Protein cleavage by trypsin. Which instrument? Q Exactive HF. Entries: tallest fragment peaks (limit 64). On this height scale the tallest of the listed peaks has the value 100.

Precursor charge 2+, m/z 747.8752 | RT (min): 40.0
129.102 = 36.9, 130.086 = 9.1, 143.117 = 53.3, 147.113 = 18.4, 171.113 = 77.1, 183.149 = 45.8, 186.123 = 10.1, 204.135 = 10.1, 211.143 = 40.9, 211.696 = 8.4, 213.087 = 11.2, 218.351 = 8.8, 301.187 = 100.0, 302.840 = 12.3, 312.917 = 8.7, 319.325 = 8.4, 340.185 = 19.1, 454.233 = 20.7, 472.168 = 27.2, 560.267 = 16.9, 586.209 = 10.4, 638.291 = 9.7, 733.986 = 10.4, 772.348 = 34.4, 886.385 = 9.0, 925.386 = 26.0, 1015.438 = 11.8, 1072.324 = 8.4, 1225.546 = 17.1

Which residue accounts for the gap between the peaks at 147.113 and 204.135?
Difference 57.022, in line with glycine (G) (residue mass 57.021).

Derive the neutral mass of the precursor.
1493.736 Da, calculated as (m/z − 1.00728) × 2.

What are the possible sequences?
AVVPLENPDGSDPGK
Certainty: almost certain, 99%

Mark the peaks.
y1-H2O 129.102; y1-NH3 130.086; a2 143.117; y1 147.113; b2 171.113; internal PL-CO 183.149; y2-H2O 186.123; y2 204.135; internal PL 211.143; internal PD 213.087; y3 301.187; internal PLE 340.185; internal PDGSD 472.168; y6 560.267; y8 772.348; y9 886.385; y10 1015.438